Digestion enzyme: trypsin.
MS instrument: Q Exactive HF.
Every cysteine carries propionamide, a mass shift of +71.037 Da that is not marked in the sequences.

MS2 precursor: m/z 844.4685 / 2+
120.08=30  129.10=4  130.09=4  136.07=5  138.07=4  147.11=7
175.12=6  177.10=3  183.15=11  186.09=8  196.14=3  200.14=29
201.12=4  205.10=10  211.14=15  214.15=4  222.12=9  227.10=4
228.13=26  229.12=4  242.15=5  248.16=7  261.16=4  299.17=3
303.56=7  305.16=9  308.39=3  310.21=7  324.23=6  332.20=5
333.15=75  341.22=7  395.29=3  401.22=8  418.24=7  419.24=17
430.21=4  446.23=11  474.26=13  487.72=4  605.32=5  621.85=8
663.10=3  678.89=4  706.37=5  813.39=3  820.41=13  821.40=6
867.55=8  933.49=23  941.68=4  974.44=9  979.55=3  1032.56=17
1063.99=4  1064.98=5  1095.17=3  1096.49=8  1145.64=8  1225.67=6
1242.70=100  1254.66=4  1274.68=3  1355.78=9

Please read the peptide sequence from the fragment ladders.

From precursor m/z 844.4685 and charge 2+, the neutral mass comes to 1686.922 Da.

Reading the y ions from the C-terminus, with water plus a proton (19.018) as the start:
y1 175.12: +156.10 = R
y3 419.24: +244.12 = a gap that could be F + P, or L/I + M
y4 605.32: +186.08 = W
y5 706.37: +101.05 = T
y6 820.41: +114.04 = N
y7 933.49: +113.08 = L/I
y8 1032.56: +99.07 = V
y9 1145.64: +113.08 = L/I
y10 1242.70: +97.06 = P
y11 1355.78: +113.08 = L/I
Going from the last y ion to the whole peptide (MH+): 332.15 = residues not identified by this step

b series, N-terminal end first, starting from the mass of a proton (1.007):
b2 205.10: +204.09 = a gap that could be F + G
b3 333.15: +128.05 = Q
b4 446.23: +113.08 = L/I

Partial sequence: <gap 204.09>QLPLVLNTW<gap 244.12>R. Read L as L or I.

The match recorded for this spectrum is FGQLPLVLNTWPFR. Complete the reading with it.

204.09: FG, 204.090 by calculation
244.12: PF, 244.121 by calculation
Its calculated mass is 1686.925 Da, and the precursor gives 1686.922.

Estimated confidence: 99%
What each peak is:
* 175.12 = y(1)
* 419.24 = y(3)
* 605.32 = y(4)
* 706.37 = y(5)
* 820.41 = y(6)
* 933.49 = y(7)
* 1032.56 = y(8)
* 1145.64 = y(9)
* 1242.70 = y(10)
* 621.85 = y(10)++
* 1355.78 = y(11)
* 205.10 = b(2)
* 333.15 = b(3)
* 446.23 = b(4)
* 1225.67 = y(10)-NH3
* 177.10 = a(2)
* 305.16 = a(3)
* 418.24 = a(4)
* 183.15 = internal LP-CO
* 186.09 = internal GQ
* 200.14 = internal LN-CO
* 211.14 = internal LP
* 214.15 = internal QL-CO
* 228.13 = internal LN
* 242.15 = internal QL
* 299.17 = internal GQL
* 310.21 = internal PLV
* 324.23 = internal LPL
* 120.08 = immonium F